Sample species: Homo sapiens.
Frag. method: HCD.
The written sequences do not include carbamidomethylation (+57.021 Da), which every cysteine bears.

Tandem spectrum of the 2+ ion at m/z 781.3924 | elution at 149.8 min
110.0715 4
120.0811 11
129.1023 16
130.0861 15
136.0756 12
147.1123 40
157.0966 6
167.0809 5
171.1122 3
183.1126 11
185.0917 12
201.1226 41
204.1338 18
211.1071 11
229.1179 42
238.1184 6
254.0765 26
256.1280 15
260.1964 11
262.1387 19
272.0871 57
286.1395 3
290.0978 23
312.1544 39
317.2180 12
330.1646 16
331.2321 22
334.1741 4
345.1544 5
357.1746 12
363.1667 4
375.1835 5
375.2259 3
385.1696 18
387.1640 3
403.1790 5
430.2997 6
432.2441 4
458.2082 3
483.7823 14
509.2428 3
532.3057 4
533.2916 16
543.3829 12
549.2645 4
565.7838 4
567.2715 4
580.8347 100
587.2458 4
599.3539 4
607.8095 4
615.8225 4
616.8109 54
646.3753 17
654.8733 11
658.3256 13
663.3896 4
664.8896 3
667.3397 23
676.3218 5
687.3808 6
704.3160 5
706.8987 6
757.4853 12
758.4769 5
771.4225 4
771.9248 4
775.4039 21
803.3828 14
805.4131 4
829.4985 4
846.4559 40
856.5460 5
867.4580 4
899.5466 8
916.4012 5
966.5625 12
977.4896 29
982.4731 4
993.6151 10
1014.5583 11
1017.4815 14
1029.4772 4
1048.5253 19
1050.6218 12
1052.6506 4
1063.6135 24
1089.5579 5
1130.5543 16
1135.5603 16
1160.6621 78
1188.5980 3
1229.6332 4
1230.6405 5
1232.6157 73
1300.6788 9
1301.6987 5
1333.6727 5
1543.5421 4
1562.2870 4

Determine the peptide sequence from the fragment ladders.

The precursor at m/z 781.3924, charge 2+, has a neutral mass of 1560.770 Da.

From the C-terminus, the y series, with water plus one proton (19.018) as its origin:
y1 147.1123: +128.0945 = K
y2 204.1338: +57.0215 = G
y3 317.2180: +113.0842 = L/I
y4 432.2441: +115.0261 = D
y5 533.2916: +101.0475 = T
y6 646.3753: +113.0837 = L/I
y8 846.4559: +200.0806 = tentatively A + E, order unknown
y9 977.4896: +131.0337 = M
y10 1048.5253: +71.0357 = A
y11 1135.5603: +87.0350 = S
y12 1232.6157: +97.0554 = P
y13 1333.6727: +101.0570 = T
Subtracting the last y ion from MH+: 228.10 = tentatively D + L/I, or E + V, or M + P, or N + N, order unknown

Take a proton (1.007) as the start and read the b series from the N-terminus:
b2 229.1179: +228.1106 = tentatively D + L/I, or E + V, or M + P, order unknown
b3 330.1646: +101.0467 = T
b? 916.4012: +586.2366 = an unresolved gap

Reading, N- to C-terminus: [gap 228.1106]TPSAM[gap 200.0806]LTDLGK (unresolved stretches are given as masses). Read L as L or I.

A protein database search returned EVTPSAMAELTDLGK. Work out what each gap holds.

- EV: calculated 228.111, observed 228.1106
- AE: calculated 200.080, observed 200.0806
Calculated mass 1560.771 Da; observed 1560.770 Da.

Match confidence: almost certain, 99%
Identified fragments:
147.1123  y1
204.1338  y2
317.2180  y3
432.2441  y4
533.2916  y5
646.3753  y6
846.4559  y8
977.4896  y9
1048.5253  y10
1135.5603  y11
1232.6157  y12
616.8109  y12^2+
1333.6727  y13
667.3397  y13^2+
229.1179  b2
330.1646  b3
916.4012  b9
129.1023  y1-18
130.0861  y1-17
607.8095  y12-18^2+
658.3256  y13-18^2+
211.1071  b2-18
312.1544  b3-18
567.2715  b6-18
201.1226  a2
157.0966  int PS-28
167.0809  int PS-18
171.1122  int LG
185.0917  int PS
238.1184  int PSA-18
256.1280  int PSA
286.1395  int TPS
357.1746  int TPSA
458.2082  int PSAMA
587.2458  int PSAMAE
Further peaks fit a co-eluting peptide: FSQFGHVVDIVALK, 2+, precursor 780.43. Ions: y2 260.1964, y3 331.2321, b3 363.1667, y4 430.2997, y5 543.3829, b6 704.3160, y7 757.4853, b7 803.3828, y8 856.5460, b9 1017.4815, y10 1050.6218, b10 1130.5543, b11 1229.6332